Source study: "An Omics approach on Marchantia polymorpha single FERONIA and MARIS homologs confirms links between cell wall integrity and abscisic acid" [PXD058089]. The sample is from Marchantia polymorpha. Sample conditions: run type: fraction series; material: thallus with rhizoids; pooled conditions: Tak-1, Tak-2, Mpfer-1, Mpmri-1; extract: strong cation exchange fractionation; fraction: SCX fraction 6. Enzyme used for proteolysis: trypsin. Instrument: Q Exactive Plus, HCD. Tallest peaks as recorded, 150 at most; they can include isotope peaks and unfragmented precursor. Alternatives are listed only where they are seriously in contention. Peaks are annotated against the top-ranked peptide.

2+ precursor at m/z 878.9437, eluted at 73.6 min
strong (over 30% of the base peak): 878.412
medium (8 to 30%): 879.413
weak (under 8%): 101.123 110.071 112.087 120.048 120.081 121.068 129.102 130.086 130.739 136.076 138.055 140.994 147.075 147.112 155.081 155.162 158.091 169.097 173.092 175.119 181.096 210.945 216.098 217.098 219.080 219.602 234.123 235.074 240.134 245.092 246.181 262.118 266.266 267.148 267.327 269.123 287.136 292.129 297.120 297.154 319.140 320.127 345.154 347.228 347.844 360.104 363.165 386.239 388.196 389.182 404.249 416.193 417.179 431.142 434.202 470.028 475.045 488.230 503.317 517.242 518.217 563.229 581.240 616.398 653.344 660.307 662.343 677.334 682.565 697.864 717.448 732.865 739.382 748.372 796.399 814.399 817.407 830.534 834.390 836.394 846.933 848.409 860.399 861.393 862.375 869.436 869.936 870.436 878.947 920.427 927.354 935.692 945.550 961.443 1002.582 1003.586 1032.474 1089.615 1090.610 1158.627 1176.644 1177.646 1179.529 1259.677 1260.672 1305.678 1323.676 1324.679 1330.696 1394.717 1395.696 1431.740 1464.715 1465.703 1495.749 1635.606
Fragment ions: 147.112 -> y1 | 246.181 -> y2 | 347.228 -> y3 | 404.249 -> y4 | 503.317 -> y5 | 616.398 -> y6 | 717.448 -> y7 | 830.534 -> y8 | 945.550 -> y9 | 1002.582 -> y10 | 1089.615 -> y11 | 1176.644 -> y12 | 1323.676 -> y13 | 662.343 -> y13++ | 1394.717 -> y14 | 697.864 -> y14++ | 262.118 -> b2 | 363.165 -> b3 | 434.202 -> b4 | 581.240 -> b5 | 927.354 -> b9 | 129.102 -> y1-H2O | 130.086 -> y1-NH3 | 386.239 -> y4-H2O | 1158.627 -> y12-H2O | 1259.677 -> y13-CH4SO | 1305.678 -> y13-H2O | 653.344 -> y13-H2O++ | 739.382 -> y15-H2O++ | 796.399 -> y16-H2O++ | 245.092 -> b2-NH3 | 345.154 -> b3-H2O | 416.193 -> b4-H2O | 417.179 -> b4-NH3 | 517.242 -> b5-CH4SO | 563.229 -> b5-H2O | 234.123 -> a2 | 869.936 -> parent-H2O++ | 155.081 -> internal-TA-H2O | 173.092 -> internal-TA | 216.098 -> internal-NT | 219.080 -> internal-AM(+15.99) | 235.074 -> internal-M(+15.99)S | 269.123 -> internal-NTA-H2O | 287.136 -> internal-NTA | 320.127 -> internal-TAM(+15.99) | 120.081 -> Imm-F | 870.436 -> parent-H2O++ isotope | 1003.586 -> y10 isotope | 1090.610 -> y11 isotope | 1177.646 -> y12 isotope | 1260.672 -> y13-CH4SO isotope | 1324.679 -> y13 isotope
Top hit: FNTAM(+15.99)SSGDITLVGTVK
Assignment confidence: 99%
Could also be: -
Modified residues: oxidation on M5 | Molecular formula: C75H125N19O27S | Matched intensity: 32% | Bond coverage: 15 of 16 | Source protein: D-3-phosphoglycerate dehydrogenase (AXG93_1333s1150, A0A176WQX5) | Position in protein: 520-536 | Stretches of unproven order: F1-N2